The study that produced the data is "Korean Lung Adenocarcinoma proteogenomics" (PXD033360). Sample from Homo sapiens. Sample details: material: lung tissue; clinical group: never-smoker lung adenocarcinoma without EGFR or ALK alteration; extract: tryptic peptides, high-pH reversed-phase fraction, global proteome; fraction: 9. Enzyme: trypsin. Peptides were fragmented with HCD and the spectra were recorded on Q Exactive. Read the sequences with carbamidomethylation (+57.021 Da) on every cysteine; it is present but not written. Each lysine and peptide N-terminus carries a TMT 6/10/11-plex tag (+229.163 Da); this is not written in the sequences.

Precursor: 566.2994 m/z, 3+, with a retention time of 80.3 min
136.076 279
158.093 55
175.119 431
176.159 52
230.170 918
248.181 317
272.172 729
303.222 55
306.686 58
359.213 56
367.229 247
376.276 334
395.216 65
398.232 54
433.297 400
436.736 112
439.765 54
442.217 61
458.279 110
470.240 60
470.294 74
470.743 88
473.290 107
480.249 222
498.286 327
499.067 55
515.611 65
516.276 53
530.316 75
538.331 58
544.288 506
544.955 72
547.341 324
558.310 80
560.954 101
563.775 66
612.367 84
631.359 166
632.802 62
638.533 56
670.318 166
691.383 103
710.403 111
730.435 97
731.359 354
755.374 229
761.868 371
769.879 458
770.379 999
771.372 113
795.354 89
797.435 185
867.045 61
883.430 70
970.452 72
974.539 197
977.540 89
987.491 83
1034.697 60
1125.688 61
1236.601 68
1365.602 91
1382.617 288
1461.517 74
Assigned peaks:
| m/z | ion |
|---|---|
| 376.276 | y1 |
| 433.297 | y2 |
| 547.341 | y3 |
| 710.403 | y4 |
| 797.435 | y5 |
| 359.213 | b1 |
| 612.367 | b3 |
| 306.686 | b3^2 |
| 987.491 | b6 |
| 632.802 | b8^2 |
| 530.316 | y3-17 |
| 498.286 | b2-17 |
| 755.374 | b4-17 |
| 883.430 | b5-17 |
| 442.217 | b5-17^2 |
| 136.076 | imm(Y) |
| 230.170 | cleaved tag |
Top candidate: Q[+0.9840]RPCQSYNGK
Chance of being right: 99%
PTMs: deamidation on Q1
Formula: C66[13C]8H119N19[15N]2O22S
Protein: Tetraspanin-8 (TSPAN8, P19075)
Residues: 178-187
Organism: Homo sapiens
Order not shown by the fragments: R2-P3, C4-Q5